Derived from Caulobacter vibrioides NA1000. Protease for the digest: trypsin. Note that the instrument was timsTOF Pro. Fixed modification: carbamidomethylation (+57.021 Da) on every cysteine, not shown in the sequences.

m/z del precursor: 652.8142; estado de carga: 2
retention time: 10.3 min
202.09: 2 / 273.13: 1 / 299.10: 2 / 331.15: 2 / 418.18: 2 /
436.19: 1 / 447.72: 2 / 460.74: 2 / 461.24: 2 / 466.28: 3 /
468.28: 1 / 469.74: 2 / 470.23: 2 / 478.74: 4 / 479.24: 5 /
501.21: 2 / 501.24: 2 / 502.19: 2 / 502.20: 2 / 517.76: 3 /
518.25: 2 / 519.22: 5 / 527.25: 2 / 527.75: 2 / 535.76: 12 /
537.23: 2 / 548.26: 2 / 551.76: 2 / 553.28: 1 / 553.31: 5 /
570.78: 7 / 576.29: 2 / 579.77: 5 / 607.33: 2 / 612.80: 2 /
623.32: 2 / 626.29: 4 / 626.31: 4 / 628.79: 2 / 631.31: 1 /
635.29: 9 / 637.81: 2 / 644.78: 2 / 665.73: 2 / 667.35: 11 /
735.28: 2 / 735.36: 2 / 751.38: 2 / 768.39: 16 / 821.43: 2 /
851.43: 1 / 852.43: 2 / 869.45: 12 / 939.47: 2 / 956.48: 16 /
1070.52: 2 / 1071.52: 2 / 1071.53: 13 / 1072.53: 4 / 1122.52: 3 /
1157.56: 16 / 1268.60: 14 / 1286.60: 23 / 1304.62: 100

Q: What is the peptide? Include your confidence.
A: FSNSTTNSYKR
ID confidence: near certain, 99%
Runners-up: none found

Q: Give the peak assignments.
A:
466.28  y(3)
553.31  y(4)
667.35  y(5)
768.39  y(6)
869.45  y(7)
956.48  y(8)
478.74  y(8)²⁺
1070.52  y(9)
535.76  y(9)²⁺
1157.56  y(10)
436.19  b(4)
537.23  b(5)
751.38  y(6)-NH3
851.43  y(7)-H2O
852.43  y(7)-NH3
469.74  y(8)-H2O²⁺
470.23  y(8)-NH3²⁺
527.25  y(9)-NH3²⁺
570.78  y(10)-NH3²⁺
418.18  b(4)-H2O
519.22  b(5)-H2O
1304.62  precursor
527.75  y(9)-NH3²⁺ 13C
1071.52  y(9) 13C

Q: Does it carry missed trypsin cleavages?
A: After K10; 1 in total.

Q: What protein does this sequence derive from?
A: Glutamine synthetase (glnA, A0A0H3C9D7), residues 312 to 322.

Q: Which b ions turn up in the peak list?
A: b4 and b5.

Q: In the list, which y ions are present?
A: y3, y4, y5, y6, y7, y8, y9 and y10.